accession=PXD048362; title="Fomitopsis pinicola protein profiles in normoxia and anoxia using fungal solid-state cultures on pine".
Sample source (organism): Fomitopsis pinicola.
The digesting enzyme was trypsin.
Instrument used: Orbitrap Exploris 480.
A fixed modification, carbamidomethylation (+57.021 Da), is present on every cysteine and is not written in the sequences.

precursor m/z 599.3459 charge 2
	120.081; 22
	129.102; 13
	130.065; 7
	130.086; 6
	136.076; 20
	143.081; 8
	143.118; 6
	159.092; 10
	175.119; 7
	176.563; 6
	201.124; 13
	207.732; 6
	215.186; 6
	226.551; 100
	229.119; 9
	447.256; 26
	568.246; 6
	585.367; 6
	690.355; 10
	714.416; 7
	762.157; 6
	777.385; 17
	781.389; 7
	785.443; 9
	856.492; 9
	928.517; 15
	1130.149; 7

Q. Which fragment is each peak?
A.
mz,ion
175.119,y1 +R
585.367,y5
714.416,y6 +E
785.443,y7 +A
856.492,y8 +A
229.119,b2 +EV
201.124,a2

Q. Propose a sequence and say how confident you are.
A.
#1 EVIAAELLSPR (99%)

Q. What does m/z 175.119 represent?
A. m/z 175.119 is assigned as y1, that is, the last residue (R), charge 1+.

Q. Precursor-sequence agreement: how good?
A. Theoretical m/z = 599.3455, thus error = +0.6 ppm.

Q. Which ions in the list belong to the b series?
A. b2.

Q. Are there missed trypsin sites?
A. None present.